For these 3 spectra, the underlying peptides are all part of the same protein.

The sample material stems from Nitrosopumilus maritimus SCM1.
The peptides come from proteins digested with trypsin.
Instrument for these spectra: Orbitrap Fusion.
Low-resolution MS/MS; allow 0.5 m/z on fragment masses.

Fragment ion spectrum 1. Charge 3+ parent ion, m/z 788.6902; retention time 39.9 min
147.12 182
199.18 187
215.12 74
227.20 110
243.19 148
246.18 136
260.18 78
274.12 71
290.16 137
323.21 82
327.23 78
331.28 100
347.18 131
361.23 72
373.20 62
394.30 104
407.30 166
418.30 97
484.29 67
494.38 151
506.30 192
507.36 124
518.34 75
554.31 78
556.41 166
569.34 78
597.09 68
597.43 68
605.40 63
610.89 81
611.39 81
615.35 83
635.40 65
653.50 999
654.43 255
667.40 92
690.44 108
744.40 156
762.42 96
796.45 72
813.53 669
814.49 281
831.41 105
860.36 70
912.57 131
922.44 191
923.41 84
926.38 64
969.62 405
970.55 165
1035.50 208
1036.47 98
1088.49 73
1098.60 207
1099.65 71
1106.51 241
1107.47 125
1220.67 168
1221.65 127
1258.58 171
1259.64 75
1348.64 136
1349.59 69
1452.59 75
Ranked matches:
1. EPDC[+57.0215]IFC[+57.0215]LAC[+57.0215]EGVC[+57.0215]PPQAIK, probability 99%
Annotation: 147.12 is y1, 199.18 is a2, 227.20 is b2, 243.19 is y2-NH3, 260.18 is y2, 327.23 is y6++, 331.28 is y3, 407.30 is y7++, 484.29 is b4-H2O, 518.34 is b8++, 556.41 is y5, 597.43 is b5-H2O, 615.35 is b5, 635.40 is y6-H2O, 653.50 is y6, 654.43 is y6 isotope, 744.40 is b6-H2O, 762.42 is b6, 796.45 is y7-NH3, 813.53 is y7, 814.49 is y7 isotope, 912.57 is y8, 922.44 is b7, 923.41 is b7 isotope, 969.62 is y9, 970.55 is y9 isotope, 1035.50 is b8, 1036.47 is b8 isotope, 1088.49 is b9-H2O, 1098.60 is y10, 1099.65 is y10 isotope, 1106.51 is b9, 1107.47 is b9 isotope, 1258.58 is y11, 1259.64 is y11 isotope, 1452.59 is b12

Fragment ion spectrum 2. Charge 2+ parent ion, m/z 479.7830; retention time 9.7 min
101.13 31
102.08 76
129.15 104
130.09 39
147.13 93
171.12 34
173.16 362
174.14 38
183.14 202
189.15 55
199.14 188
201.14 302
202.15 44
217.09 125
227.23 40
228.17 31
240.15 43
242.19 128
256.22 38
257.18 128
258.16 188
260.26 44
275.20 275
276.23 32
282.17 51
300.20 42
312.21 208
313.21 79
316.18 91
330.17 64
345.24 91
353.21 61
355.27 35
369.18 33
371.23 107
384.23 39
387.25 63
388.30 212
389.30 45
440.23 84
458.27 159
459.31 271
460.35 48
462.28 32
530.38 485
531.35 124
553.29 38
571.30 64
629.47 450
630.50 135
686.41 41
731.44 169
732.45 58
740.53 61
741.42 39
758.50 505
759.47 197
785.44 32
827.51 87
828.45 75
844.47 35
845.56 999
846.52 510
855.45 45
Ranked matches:
1. ISEVAAIQK, probability 99%
Annotation: 129.15 is y1-H2O, 147.13 is y1, 173.16 is a2, 183.14 is b2-H2O, 201.14 is b2, 257.18 is y2-H2O, 258.16 is y2-NH3, 275.20 is y2, 312.21 is b3-H2O, 330.17 is b3, 371.23 is y3-NH3, 388.30 is y3, 389.30 is y3 isotope, 459.31 is y4, 460.35 is y4 isotope, 530.38 is y5, 531.35 is y5 isotope, 553.29 is b6-H2O, 571.30 is b6, 629.47 is y6, 630.50 is y6 isotope, 740.53 is y7-H2O, 758.50 is y7, 759.47 is y7 isotope, 827.51 is y8-H2O, 845.56 is y8, 846.52 is y8 isotope

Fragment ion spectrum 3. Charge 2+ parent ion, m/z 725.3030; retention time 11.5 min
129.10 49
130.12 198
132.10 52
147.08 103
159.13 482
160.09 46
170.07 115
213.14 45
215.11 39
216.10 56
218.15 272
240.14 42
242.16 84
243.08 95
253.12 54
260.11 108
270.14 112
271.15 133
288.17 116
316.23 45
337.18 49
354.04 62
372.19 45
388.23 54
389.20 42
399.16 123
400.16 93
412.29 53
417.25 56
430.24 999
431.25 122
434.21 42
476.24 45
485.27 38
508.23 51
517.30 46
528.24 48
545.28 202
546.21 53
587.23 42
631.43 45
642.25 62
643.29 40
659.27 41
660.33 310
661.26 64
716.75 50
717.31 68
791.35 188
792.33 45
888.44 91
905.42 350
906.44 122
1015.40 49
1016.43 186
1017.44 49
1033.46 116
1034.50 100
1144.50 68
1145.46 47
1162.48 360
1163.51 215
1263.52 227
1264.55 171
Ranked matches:
1. WTEQNMDDPDAK, probability 99%
Annotation: 129.10 is y1-H2O, 130.12 is y1-NH3, 147.08 is y1, 218.15 is y2, 260.11 is a2, 270.14 is b2-H2O, 271.15 is b2-NH3, 288.17 is b2, 316.23 is y3-NH3, 399.16 is b3-H2O, 412.29 is y4-H2O, 417.25 is b3, 430.24 is y4, 431.25 is y4 isotope, 545.28 is y5 or b4, 631.43 is a5, 659.27 is b5, 660.33 is y6, 661.26 is y6 isotope, 791.35 is y7, 792.33 is y7 isotope, 888.44 is b7-NH3 or y8-NH3, 905.42 is y8, 906.44 is y8 isotope, 1015.40 is y9-H2O, 1016.43 is y9-NH3, 1017.44 is y9-NH3 isotope, 1033.46 is y9, 1144.50 is y10-H2O, 1162.48 is y10, 1163.51 is y10 isotope, 1263.52 is y11, 1264.55 is y11 isotope

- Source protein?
  4Fe-4S ferredoxin iron-sulfur binding domain protein (Nmar_0443, A9A5E0).

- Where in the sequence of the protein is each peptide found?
  WTEQNMDDPDAK (70-81), ISEVAAIQK (156-164), EPDCIFCLACEGVCPPQAIK (291-310).

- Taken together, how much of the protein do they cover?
  41 of 315 residues; coverage 13%.